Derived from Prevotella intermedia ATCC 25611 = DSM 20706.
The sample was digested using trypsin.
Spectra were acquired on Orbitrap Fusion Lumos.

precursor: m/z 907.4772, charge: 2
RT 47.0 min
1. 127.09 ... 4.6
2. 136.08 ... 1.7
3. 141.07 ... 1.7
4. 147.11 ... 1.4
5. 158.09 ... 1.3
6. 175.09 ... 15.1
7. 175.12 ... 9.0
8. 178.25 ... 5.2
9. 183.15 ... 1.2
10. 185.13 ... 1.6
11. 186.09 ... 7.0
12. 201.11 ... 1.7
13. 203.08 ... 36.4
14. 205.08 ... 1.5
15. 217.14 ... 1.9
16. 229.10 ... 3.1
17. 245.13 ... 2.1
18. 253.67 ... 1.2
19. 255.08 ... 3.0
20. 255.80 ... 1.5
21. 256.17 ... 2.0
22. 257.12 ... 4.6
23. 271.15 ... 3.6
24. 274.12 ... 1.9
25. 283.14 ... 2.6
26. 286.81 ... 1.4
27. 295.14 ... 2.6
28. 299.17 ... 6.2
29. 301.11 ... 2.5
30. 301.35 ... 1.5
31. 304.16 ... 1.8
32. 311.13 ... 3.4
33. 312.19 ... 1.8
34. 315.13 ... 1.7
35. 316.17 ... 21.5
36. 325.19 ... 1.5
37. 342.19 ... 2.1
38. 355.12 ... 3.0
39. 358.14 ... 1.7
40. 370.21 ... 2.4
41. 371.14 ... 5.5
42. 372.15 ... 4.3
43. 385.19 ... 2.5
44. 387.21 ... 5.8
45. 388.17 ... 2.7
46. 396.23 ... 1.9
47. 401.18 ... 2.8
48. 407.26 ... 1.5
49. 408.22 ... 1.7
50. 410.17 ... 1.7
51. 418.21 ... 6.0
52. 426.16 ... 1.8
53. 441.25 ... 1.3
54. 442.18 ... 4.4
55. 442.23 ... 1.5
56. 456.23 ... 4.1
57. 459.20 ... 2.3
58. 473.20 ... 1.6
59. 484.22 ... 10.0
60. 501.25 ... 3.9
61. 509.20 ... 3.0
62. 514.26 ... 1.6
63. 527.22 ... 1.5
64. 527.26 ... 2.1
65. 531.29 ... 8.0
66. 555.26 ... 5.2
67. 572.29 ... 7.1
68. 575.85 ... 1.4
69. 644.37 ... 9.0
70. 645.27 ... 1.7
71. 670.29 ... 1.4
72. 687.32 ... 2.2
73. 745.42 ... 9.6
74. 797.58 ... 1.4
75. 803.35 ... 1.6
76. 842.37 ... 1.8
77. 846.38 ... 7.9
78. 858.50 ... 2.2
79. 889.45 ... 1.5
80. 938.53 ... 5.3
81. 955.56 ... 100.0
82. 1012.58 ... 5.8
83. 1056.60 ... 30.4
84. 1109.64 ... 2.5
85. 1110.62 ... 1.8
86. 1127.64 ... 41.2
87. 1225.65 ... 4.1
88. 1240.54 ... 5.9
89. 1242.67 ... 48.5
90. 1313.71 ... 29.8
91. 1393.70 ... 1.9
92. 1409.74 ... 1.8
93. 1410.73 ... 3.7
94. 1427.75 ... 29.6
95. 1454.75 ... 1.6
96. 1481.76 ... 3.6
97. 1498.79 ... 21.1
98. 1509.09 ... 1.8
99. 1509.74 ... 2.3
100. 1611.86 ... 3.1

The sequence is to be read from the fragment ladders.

Precursor m/z = 907.4772, charge = 2+, neutral mass = 1812.940 Da.

y series read C-terminus first; origin at water plus a proton (19.018):
y1 175.12: +156.10 = R
y2 304.16: +129.04 = E
y3 418.21: +114.05 = N
y4 531.29: +113.08 = L/I
y5 644.37: +113.08 = L/I
y6 745.42: +101.05 = T
y7 858.50: +113.08 = L/I
y8 955.56: +97.06 = P
y9 1056.60: +101.04 = T
y10 1127.64: +71.04 = A
y11 1242.67: +115.03 = D
y12 1313.71: +71.04 = A
y13 1427.75: +114.04 = N
y14 1498.79: +71.04 = A
y15 1611.86: +113.07 = L/I
Gap from the last y ion to MH+: 202.09 = a mass that would fit A + M, or T + T

From the N-terminus, the b series, with one proton (1.007) as its origin:
b2 203.08: +202.07 = a mass that would fit A + M, or D + S
b3 316.17: +113.09 = L/I
b4 387.21: +71.04 = A
b5 501.25: +114.04 = N
b6 572.29: +71.04 = A
b7 687.32: +115.03 = D

Together the steps give [202.07]LANADATPLTLLNER, with each open stretch written as its mass. Each L may be isoleucine.

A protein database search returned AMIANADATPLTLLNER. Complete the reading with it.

- AM: calculated 202.078, observed 202.07
Total: 1812.940 Da calculated, 1812.940 Da from the precursor.

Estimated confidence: high
Labelled peaks: 158.09 is y1-17, 175.09 is a2, 175.12 is y1, 185.13 is internal IA, 186.09 is internal AN, 203.08 is b2, 217.14 is internal MI-28, 245.13 is internal MI, 257.12 is internal ANA, 299.17 is internal IAN, 301.11 is internal NAD, 304.16 is y2, 312.19 is internal TPL, 316.17 is b3, 370.21 is internal IANA, 372.15 is internal ANAD, 387.21 is b4, 401.18 is y3-17, 418.21 is y3, 484.22 is b5-17, 501.25 is b5, 514.26 is y4-17, 531.29 is y4, 555.26 is b6-17, 572.29 is b6, 644.37 is y5, 670.29 is b7-17, 687.32 is b7, 745.42 is y6, 842.37 is b9-17, 858.50 is y7, 938.53 is y8-17, 955.56 is y8, 1056.60 is y9, 1109.64 is y10-18, 1110.62 is y10-17, 1127.64 is y10, 1225.65 is y11-17, 1242.67 is y11, 1313.71 is y12, 1409.74 is y13-18, 1410.73 is y13-17, 1427.75 is y13, 1481.76 is y14-17, 1498.79 is y14, 1611.86 is y15